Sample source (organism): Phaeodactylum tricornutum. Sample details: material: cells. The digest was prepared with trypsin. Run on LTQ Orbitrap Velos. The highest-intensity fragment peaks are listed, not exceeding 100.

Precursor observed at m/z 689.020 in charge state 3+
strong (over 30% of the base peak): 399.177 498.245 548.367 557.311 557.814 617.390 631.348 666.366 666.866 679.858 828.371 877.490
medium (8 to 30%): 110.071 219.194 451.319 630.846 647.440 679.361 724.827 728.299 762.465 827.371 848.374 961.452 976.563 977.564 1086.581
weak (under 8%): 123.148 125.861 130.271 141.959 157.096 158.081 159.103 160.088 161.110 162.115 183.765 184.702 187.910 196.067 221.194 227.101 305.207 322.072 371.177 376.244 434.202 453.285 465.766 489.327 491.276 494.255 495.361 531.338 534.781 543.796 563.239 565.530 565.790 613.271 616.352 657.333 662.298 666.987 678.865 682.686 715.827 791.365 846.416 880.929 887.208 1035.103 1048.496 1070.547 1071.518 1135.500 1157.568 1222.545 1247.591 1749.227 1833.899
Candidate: [iTRAQ8plex]-AIQPESSSLGDLDGDTR
Probability: 90%
Also possible: n/a
Elemental formula: C78[13C]7H141N24[15N]O34; Matched intensity: 13%; Backbone bonds with an ion: 10 of 16; Species: Phaeodactylum tricornutum; Stretches of unproven order: P4-E5, D11-L12, D13-R17
Fragment assignments:
b3: 617.390
y8: 848.374
y14^2: 724.827
y9: 961.452
b8-H2O: 1086.581
b2: 489.327
y5: 563.239
y14-H2O^2: 715.827
y12: 1222.545
y7: 791.365
b1: 376.244
y10: 1048.496
y11: 1135.500